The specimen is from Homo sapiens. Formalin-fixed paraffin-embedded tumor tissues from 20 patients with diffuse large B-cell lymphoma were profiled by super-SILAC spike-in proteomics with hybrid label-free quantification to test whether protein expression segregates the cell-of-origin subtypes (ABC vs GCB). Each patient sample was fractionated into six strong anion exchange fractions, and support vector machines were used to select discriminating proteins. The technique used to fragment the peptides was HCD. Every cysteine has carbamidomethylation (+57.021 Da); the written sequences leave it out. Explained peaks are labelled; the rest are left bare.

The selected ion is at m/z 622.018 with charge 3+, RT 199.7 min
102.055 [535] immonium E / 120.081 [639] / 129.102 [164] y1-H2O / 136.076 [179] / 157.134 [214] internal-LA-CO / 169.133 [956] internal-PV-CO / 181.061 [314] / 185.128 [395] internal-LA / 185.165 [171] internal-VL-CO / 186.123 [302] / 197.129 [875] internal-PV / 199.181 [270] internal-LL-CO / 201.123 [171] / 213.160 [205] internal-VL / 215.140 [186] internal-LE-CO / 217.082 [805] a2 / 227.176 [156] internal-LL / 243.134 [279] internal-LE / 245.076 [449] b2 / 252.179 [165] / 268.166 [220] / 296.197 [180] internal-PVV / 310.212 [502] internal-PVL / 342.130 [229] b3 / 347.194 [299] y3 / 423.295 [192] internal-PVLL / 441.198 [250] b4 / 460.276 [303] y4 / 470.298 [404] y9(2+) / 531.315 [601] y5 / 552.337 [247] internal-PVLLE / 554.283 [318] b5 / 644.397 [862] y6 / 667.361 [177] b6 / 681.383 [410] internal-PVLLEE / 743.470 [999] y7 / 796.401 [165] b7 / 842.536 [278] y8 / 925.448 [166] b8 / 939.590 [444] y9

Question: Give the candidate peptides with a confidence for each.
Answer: DEPVLLEEPVVLALAEK - very strong, 99%

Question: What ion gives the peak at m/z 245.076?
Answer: The ion b2 accounts for m/z 245.076: the first 2 residues (DE), charge 1+.

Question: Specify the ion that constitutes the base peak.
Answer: That's y7 at m/z 743.470, in other words the last 7 residues (VLALAEK), charge 1+.

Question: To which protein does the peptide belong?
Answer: Aldo-keto reductase family 1 member A1 (AKR1A1, P14550), residues 224 to 240.